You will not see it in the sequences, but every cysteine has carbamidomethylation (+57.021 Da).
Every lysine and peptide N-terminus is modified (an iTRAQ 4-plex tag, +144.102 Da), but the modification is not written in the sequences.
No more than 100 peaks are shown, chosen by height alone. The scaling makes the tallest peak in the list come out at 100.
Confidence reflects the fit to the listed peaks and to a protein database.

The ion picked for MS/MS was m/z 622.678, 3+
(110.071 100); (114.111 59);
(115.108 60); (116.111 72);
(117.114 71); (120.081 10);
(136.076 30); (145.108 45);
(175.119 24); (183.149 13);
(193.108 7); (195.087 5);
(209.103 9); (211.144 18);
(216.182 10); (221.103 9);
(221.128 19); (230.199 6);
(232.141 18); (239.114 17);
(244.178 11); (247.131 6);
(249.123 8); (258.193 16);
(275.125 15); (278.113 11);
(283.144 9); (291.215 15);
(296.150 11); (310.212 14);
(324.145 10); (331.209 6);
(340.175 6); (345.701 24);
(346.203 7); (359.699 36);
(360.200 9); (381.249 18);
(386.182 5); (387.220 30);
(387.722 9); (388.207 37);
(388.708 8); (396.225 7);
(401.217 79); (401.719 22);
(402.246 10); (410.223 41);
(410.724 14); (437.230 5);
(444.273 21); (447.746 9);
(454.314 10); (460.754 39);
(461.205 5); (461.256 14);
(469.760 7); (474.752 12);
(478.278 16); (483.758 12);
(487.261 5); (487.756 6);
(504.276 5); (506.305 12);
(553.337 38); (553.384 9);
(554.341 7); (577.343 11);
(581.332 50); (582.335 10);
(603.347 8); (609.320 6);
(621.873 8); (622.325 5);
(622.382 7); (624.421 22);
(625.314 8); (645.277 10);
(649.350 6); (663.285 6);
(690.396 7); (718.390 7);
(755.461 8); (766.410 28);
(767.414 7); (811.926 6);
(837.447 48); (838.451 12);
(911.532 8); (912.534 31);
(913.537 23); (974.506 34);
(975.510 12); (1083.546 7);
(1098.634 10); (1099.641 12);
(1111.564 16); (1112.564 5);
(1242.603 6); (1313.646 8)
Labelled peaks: 175.12 = y1 +R | 504.28 = y4 +VTE | 603.35 = y5 +V | 766.41 = y6 +Y | 837.45 = y7 +A | 974.51 = y8 +H | 487.76 = y8^2 | 1111.56 = y9 +H | 1242.60 = y10 +M | 1313.65 = y11 +A | 811.93 = y14^2 +PLV | 244.18 = b1 +V | 454.31 = b3 +PL | 553.38 = b4 +V | 624.42 = b5 +A | 755.46 = b6 +M | 410.22 = y7-18^2 | 216.18 = a1 | 310.21 = int(PLV) | 381.25 = int(PLVA) | 649.35 = int(PLVAMH) | 110.07 = H immonium | 136.08 = Y immonium | 145.11 = intact tag | 114.11 = reporter | 115.11 = reporter | 116.11 = reporter | 117.11 = reporter | 410.72 = y7-18^2 13C | 767.41 = y6 13C | 838.45 = y7 13C | 975.51 = y8 13C | 1112.56 = y9 13C
Match: VPLVAMHHAYVVTER
How sure: confident, 99%
Molecular formula: C82[13C]3H136N23[15N]O21S | Matched intensity: 46% | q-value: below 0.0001 | Source protein: Sarcosine dehydrogenase, mitochondrial (Sardh, Q99LB7) | Protein positions: 287-301 | Taxon: Mus musculus | Neutral mass: 1865.012 Da

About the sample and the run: Sample organism: Mus musculus. Recorded for this sample: material: sperm; itraq mix: Cmtm4 knockout and wild type. Cleaved with trypsin. Measurements were performed with Q Exactive as the instrument.